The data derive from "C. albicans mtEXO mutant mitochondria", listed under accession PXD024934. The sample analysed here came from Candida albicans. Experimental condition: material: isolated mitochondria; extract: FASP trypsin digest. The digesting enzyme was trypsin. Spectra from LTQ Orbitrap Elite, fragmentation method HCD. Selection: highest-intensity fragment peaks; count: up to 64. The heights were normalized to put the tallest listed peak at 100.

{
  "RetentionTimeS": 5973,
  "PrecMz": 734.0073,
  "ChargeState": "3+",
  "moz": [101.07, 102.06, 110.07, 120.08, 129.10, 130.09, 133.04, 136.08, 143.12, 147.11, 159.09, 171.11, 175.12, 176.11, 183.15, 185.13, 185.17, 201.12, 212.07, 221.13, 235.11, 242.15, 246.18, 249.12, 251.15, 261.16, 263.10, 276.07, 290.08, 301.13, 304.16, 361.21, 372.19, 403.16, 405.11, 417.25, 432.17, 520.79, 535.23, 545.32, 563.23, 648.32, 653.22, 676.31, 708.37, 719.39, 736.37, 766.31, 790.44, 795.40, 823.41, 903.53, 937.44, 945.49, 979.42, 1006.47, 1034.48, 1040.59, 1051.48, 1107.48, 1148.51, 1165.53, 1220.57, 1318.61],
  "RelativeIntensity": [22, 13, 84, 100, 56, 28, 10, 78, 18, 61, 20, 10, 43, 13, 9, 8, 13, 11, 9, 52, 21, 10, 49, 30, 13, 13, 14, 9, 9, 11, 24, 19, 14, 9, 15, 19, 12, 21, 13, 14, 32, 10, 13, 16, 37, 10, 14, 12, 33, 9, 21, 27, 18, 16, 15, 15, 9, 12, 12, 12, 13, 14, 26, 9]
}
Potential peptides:
- FTDC(cam)EIVGLNNNDYQIER, secure, 99%
Modifications: carbamidomethylation on C4; Molecular formula: C93H142N26O34S; Theoretical neutral mass: 2198.9902 Da; Precursor error: +4.5 ppm; Intensity explained: 40%; Backbone bonds with an ion: 11 of 17; Source protein: Sterol 24-C-methyltransferase (ERG6, O74198); Residues: 143-160; Observed mass: 2199.000 Da
Fragment ions:
101.07 Q immonium
102.06 E immonium
120.08 F immonium
133.04 C(cam) immonium
136.08 Y immonium
175.12 y1
221.13 a2
249.12 b2
304.16 y2
405.11 internal DC(cam)E
417.25 y3
653.22 b5
708.37 y5
766.31 b6
823.41 y6
937.44 y7
1051.48 y8
1148.51 y9-NH3
1165.53 y9
1318.61 y11-NH3
Likely interfering peptide: DFYHLSTAAVDVK, charge 2, m/z 733.37; its peaks: y1 147.11, y2 246.18, b2 263.10, y3 361.21, b4 563.23, b5 676.31, y8 790.44, b9 1006.47, y10 1040.59, b11 1220.57